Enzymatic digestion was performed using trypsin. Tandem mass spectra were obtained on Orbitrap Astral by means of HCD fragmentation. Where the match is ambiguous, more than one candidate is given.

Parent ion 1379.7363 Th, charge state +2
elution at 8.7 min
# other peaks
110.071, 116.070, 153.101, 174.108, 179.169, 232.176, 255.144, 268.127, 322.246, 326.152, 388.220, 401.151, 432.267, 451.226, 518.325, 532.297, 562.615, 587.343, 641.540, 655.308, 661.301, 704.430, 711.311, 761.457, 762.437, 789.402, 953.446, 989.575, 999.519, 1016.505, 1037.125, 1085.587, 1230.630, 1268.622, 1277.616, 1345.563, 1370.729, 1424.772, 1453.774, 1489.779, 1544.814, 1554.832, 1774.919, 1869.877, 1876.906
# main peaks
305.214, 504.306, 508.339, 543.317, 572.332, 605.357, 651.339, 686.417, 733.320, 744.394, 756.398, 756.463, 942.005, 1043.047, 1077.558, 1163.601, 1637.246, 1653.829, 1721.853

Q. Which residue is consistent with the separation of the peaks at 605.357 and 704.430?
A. The difference is 99.073, which corresponds to valine (V), residue mass 99.068.

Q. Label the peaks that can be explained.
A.
| m/z | ion |
|---|---|
| 305.21 | cleaved tag |
| 504.31 | b2 |
| 508.34 | y2 |
| 587.34 | b3-H2O |
| 605.36 | b3 |
| 661.30 | internal PGMLDF |
| 686.42 | b4-H2O |
| 704.43 | b4 |
| 756.46 | y4 |
| 761.46 | b5 |
| 942.01 | y14++ |
| 989.58 | b7 |
| 999.52 | y15++ |
| 1077.56 | y17++ |
| 1085.59 | b8-H2O |
| 1163.60 | y19++ |
| 1370.73 | p-H2O++ |
| 1489.78 | b11 |
| 1554.83 | y11 |
| 1774.92 | b14 |

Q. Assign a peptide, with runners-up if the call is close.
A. [TMTpro]-QATVGDINTERPGMLDFTGK[TMTpro] (confidence 99%)

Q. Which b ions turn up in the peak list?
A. b2, b3, b4, b5, b7, b11 and b14.